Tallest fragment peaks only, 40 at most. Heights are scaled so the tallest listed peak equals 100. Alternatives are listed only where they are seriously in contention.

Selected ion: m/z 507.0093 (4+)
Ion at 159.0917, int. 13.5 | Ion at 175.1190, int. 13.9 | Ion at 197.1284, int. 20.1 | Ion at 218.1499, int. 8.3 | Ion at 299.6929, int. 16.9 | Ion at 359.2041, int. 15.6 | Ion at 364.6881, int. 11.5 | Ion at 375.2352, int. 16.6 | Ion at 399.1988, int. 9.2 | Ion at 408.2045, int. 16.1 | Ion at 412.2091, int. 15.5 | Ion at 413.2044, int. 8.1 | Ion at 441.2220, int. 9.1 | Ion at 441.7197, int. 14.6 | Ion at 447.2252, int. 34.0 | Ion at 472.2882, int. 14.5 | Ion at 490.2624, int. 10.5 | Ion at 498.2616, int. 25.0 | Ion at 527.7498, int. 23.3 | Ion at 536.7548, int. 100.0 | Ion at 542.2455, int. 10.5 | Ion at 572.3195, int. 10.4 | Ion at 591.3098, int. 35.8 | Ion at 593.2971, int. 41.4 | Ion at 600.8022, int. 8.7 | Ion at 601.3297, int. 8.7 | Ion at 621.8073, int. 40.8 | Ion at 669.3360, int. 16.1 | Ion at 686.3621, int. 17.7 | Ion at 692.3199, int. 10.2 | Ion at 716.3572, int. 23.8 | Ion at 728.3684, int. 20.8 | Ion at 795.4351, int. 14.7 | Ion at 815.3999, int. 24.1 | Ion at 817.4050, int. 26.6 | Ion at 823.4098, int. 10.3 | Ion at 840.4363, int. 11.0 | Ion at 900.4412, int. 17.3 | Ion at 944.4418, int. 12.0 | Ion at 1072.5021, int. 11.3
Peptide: KKWENPGLGAESHTDSLR
Posterior probability: 99%
Next best: none
Mods: none; Molecular formula: C87H137N27O29; Calculated monoisotopic mass: 2024.0076 Da; Precursor error: +0.3 ppm; Intensity explained: 67%; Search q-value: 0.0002; Source protein: LIM domain and actin-binding protein 1 (LIMA1, Q9UHB6); Position in protein: 74-91; Observed mass: 2024.008 Da; Order taken from the database: K1-E4, G9-A10, S16-L17
Peak labels: imm(W) = 159.0917; y1 = 175.1190; y6++ = 364.6881; y3 = 375.2352; y7-H2O++ = 399.1988; y7++ = 408.2045; b7-NH3++ = 412.2091; y13+++ = 447.2252; y4 = 490.2624; y10-H2O++ = 527.7498; y10++ = 536.7548; b4 = 572.3195; y5 = 591.3098; y11++ = 593.2971; y12++ = 621.8073; b5-NH3 = 669.3360; b5 = 686.3621; y6 = 728.3684; y7 = 815.3999; b7-NH3 = 823.4098; b7 = 840.4363; y8 = 944.4418; y10 = 1072.5021

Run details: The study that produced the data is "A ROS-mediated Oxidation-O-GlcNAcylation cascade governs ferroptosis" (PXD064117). Species of origin: Homo sapiens. Sample conditions: material: gel band of OGT protein; extract: SDS-PAGE in-gel trypsin digest. Digestion: trypsin. Mass spectrometer Orbitrap Fusion Lumos, fragmentation HCD.